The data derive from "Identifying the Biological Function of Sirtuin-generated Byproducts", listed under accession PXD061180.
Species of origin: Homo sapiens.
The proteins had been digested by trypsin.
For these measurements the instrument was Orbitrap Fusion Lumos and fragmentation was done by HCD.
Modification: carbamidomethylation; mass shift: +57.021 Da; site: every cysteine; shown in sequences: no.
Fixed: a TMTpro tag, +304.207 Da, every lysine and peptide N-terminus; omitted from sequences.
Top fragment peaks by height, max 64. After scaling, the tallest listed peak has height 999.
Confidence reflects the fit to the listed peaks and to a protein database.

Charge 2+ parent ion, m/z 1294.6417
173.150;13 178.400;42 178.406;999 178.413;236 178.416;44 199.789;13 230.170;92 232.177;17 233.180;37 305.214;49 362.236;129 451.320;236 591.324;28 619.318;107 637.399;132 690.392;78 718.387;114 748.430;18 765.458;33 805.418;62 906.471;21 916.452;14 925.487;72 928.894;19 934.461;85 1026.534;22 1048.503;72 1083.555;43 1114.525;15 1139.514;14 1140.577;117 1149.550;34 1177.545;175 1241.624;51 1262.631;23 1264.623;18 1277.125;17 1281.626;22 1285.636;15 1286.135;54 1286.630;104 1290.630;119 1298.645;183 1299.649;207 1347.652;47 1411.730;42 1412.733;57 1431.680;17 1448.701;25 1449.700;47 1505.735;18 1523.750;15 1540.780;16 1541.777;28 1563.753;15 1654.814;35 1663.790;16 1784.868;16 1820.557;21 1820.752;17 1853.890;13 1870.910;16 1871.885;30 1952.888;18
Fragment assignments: y1 +K at 451.320; y2 +W at 637.399; y3 +Q at 765.458; y4 +C at 925.487; y5 +T at 1026.534; y6 +G at 1083.555; y7 +G at 1140.577; y8 +T at 1241.624; y9 +G at 1298.645; y10 +I at 1411.730; y11 +E at 1540.780; y12 +N at 1654.814; b1 +G at 362.236; b3 +PC at 619.318; b4 +V at 718.387; b5 +S at 805.418; b6 +E at 934.461; b7 +N at 1048.503; b8 +E at 1177.545; b9 +I at 1290.630; b10 +G at 1347.652; b11 +T at 1448.701; b14 +GGT at 1663.790; y3-NH3 at 748.430; y9-NH3 at 1281.626; y11-NH3 at 1523.750; b6-H2O at 916.452; b11-NH3 at 1431.680; a3 at 591.324; a4 at 690.392; a6 at 906.471; a8 at 1149.550; a9 at 1262.631; precursor-H2O^2 at 1285.636; precursor-NH3^2 at 1286.135; tag ion at 305.214; precursor-NH3^2 iso1 at 1286.630; y9 iso1 at 1299.649; y10 iso1 at 1412.733; y11 iso1 at 1541.777
Leading candidate: GPCVSENEIGTGGTCQWK - 99%
Modifications: only the fixed ones
Bond coverage: 16 of 17
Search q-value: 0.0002
Protein: Protein transport protein Sec23A (SEC23A, Q15436)
Species: Homo sapiens
Order taken from the database: P2-C3